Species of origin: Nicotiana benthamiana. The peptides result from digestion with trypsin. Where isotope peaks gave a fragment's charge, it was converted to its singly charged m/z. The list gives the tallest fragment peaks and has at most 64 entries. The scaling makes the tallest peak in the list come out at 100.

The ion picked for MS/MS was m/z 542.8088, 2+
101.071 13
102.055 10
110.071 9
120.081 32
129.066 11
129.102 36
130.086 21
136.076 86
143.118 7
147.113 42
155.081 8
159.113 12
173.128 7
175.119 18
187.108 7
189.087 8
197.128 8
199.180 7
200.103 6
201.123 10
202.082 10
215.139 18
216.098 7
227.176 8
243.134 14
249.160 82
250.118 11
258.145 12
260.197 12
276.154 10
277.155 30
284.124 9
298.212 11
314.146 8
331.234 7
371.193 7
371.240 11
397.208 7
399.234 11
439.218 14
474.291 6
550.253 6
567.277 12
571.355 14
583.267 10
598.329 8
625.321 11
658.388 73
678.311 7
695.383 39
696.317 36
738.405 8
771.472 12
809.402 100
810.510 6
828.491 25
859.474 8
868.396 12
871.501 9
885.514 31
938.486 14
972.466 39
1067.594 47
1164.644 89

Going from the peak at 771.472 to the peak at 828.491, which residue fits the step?
The peaks are 57.019 apart, matching glycine (G) with residue mass 57.021.

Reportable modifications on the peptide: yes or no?
No modification to report.

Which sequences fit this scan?
AGAGGISSLPVR
Certainty: 0.99

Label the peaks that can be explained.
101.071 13 a2
102.055 10 unknown
110.071 9 unknown
120.081 32 unknown
129.066 11 b2
129.102 36 unknown
130.086 21 unknown
136.076 86 unknown
143.118 7 unknown
147.113 42 unknown
155.081 8 unknown
159.113 12 unknown
173.128 7 unknown
175.119 18 y1
187.108 7 unknown
189.087 8 unknown
197.128 8 unknown
199.180 7 unknown
200.103 6 b3
201.123 10 unknown
202.082 10 unknown
215.139 18 unknown
216.098 7 unknown
227.176 8 unknown
243.134 14 unknown
249.160 82 unknown
250.118 11 unknown
258.145 12 unknown
260.197 12 unknown
276.154 10 unknown
277.155 30 unknown
284.124 9 unknown
298.212 11 unknown
314.146 8 b5
331.234 7 unknown
371.193 7 unknown
371.240 11 y3
397.208 7 unknown
399.234 11 unknown
439.218 14 unknown
474.291 6 unknown
550.253 6 unknown
567.277 12 unknown
571.355 14 y5
583.267 10 unknown
598.329 8 unknown
625.321 11 unknown
658.388 73 y6
678.311 7 unknown
695.383 39 unknown
696.317 36 unknown
738.405 8 unknown
771.472 12 y7
809.402 100 unknown
810.510 6 unknown
828.491 25 y8
859.474 8 unknown
868.396 12 unknown
871.501 9 unknown
885.514 31 y9
938.486 14 unknown
972.466 39 unknown
1067.594 47 unknown
1164.644 89 unknown